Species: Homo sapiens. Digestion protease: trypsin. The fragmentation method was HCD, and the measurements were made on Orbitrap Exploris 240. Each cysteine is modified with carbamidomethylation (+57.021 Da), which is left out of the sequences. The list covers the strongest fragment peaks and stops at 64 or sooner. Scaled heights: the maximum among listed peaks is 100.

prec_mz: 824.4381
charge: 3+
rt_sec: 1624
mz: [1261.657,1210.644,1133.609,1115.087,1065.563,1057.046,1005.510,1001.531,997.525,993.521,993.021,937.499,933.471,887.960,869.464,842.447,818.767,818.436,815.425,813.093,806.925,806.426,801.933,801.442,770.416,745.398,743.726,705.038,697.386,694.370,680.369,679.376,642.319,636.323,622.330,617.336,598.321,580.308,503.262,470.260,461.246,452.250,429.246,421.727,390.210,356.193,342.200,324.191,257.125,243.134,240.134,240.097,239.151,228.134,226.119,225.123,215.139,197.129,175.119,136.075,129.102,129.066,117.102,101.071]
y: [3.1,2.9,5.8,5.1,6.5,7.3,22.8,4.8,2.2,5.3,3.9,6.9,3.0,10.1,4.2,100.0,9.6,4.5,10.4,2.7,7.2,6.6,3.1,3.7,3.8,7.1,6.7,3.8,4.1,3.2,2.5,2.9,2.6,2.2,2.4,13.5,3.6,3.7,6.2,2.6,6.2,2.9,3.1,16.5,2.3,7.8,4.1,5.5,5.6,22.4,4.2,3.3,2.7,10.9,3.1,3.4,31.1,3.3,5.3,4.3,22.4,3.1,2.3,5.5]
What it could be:
- EIVQQVKQQEQKYPQGVASQR | 99%
Modifications: none | Chemical formula: C106H175N33O35 | Calculated monoisotopic mass: 2470.2928 Da | Mass error: -0.1 ppm | Explained intensity: 84% | Bond coverage: 14 of 20 | From protein: Insulin-like growth factor 2 mRNA-binding protein 2 (IGF2BP2, Q9Y6M1) | Residues: 577-597 | Species: Homo sapiens | Neutral mass: 2470.292 Da
Assigned peaks: 842.447 -> y8+, 215.139 -> a2+, 1005.510 -> y9+, 243.134 -> b2+, 421.727 -> y8++, 617.336 -> y6+, 228.134 -> int VQ, 815.425 -> b13++, 887.960 -> y15++, 818.767 -> precursor-NH3+++, 356.193 -> int VQQ, 1057.046 -> y18-NH3++, 806.925 -> b13-NH3++, 745.398 -> y7+, 937.499 -> y16++, 743.726 -> y19+++, 806.426 -> b13-H2O++, 1065.563 -> y18++, 503.262 -> y9++, 461.246 -> y4+, 1133.609 -> y10+, 257.125 -> int QQ, 324.191 -> b3-H2O+, 101.071 -> imm Q, 175.119 -> y1+, 993.521 -> y17-NH3++ M+1, 1115.087 -> y19++, 1001.531 -> y17++, 818.436 -> precursor-H2O+++, 136.075 -> imm Y, 342.200 -> b3+, 697.386 -> b6+, 993.021 -> y17-NH3++, 580.308 -> b5-H2O+, 598.321 -> b5+, 225.123 -> b2-H2O+, 226.119 -> int PQ, 1261.657 -> y11+, 679.376 -> b6-H2O+, 452.250 -> b4-H2O+, 1210.644 -> b10+, 470.260 -> b4+, 680.369 -> b6-NH3+, 622.330 -> y11-H2O++, 390.210 -> y3+, 997.525 -> b17-NH3++